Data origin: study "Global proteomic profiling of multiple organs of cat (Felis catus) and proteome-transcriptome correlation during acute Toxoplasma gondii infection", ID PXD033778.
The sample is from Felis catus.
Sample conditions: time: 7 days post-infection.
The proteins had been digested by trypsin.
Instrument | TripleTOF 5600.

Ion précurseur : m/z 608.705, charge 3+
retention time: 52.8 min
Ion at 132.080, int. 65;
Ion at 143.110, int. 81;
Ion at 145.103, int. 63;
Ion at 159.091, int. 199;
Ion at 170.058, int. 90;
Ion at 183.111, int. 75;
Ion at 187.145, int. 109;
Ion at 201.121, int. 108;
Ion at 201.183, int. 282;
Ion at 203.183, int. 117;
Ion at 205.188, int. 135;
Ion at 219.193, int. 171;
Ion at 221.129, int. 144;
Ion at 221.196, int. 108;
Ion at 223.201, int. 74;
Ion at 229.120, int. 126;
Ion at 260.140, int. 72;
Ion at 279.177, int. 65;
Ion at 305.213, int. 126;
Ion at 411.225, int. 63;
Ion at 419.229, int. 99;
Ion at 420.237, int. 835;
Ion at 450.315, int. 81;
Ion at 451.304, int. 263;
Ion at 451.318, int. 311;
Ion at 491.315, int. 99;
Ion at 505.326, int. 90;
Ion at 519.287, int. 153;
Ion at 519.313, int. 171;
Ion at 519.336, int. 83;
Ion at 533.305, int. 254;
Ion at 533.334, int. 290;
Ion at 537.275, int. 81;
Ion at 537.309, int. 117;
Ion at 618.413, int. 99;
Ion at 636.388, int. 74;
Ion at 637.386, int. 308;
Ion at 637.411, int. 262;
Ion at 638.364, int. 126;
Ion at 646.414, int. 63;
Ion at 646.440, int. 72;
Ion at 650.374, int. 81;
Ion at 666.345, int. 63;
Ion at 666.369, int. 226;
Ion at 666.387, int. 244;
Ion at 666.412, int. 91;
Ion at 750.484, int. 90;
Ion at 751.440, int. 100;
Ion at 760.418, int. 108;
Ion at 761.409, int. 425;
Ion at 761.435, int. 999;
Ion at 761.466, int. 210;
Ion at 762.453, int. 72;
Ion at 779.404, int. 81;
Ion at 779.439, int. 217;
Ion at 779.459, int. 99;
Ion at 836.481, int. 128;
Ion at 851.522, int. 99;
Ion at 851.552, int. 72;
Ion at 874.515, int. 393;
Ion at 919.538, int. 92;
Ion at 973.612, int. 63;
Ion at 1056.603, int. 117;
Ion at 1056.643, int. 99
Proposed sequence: (itraq8)-DLIDLVTLWK(itraq8) (99%)
Modifications: an iTRAQ 8-plex tag on the N-terminus and an iTRAQ 8-plex tag on K10
Molecular formula: C72[13C]14H142N18[15N]2O22
Share of listed intensity explained: 39%
Bond coverage: 9 of 9
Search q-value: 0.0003
Peak annotations: 761.44 is b4; 420.24 is b1; 874.52 is b5; 451.32 is y1; 637.39 is y2; 533.33 is b2; 159.09 is W immonium; 305.21 is whole tag; 618.41 is a3; 851.52 is y4; 1056.64 is b7-H2O; 750.48 is y3; 505.33 is a2; 646.41 is b3